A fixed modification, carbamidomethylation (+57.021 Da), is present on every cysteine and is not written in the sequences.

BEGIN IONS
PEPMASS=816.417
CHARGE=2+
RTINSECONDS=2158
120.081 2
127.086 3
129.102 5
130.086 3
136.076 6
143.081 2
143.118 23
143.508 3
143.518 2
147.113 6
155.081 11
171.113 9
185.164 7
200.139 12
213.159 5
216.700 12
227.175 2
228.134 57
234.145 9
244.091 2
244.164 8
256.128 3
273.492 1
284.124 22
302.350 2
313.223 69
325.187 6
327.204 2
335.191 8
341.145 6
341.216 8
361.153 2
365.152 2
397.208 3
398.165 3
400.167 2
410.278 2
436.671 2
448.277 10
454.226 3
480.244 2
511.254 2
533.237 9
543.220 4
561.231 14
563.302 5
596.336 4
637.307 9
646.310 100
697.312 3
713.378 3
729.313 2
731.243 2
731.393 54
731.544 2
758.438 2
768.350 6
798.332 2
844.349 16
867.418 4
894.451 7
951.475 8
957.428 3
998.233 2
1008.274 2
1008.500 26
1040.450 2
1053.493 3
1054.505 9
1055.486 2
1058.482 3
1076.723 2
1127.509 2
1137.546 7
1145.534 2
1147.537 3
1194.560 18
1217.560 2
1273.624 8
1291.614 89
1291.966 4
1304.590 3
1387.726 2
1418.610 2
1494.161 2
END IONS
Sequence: LGGIPGEGGYPADLTSK (high)
Modifications: none; Calculated mass: 1630.8203 Da; Share of listed intensity explained: 77%; Backbone bonds with an ion: 14 of 16; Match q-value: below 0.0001; Order not fixed by the main ion series: L1-G2, P11-A12
Identified fragments: PG-CO internal at 127.086, y1-H2O+ at 129.102, y1-NH3+ at 130.086, imm(Y) at 136.076, a2+ at 143.118, y1+ at 147.113, PG internal at 155.081, b2+ at 171.113, a3+ at 200.139, b3+ at 228.134, y2+ at 234.145, GEG internal at 244.091, PGE internal at 284.124, a4+ at 313.223, GGIP internal at 325.187, y3+ at 335.191, PGEG internal at 341.145, b4+ at 341.216, PGEGG internal at 398.165, y4+ at 448.277, PGEGGY internal at 561.231, y5+ at 563.302, y13-H2O++ at 637.307, y13++ at 646.310, y7-H2O+ at 713.378, y7+ at 731.393, y8+ at 894.451, y9+ at 951.475, y10+ at 1008.500, y11+ at 1137.546, y12+ at 1194.560, y13+ at 1291.614
Looks chimeric with: VLNSYWVAQDGSYK, 2+, precursor 815.40. Ions: b2+ at 213.159, b3+ at 327.204, y3+ at 397.208, y4+ at 454.226, y6+ at 697.312, y7+ at 768.350, y8+ at 867.418, y9+ at 1053.493

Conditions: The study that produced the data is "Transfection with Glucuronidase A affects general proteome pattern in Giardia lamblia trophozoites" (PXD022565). Organism: Giardia duodenalis assemblage B. Sample details: strain: WBC6; material: trophozoites; genotype: wild type (untransfected); medium: modified TYI-S-33. Proteins were cut into peptides with trypsin. MS2 spectra: HCD, acquired on Q Exactive HF.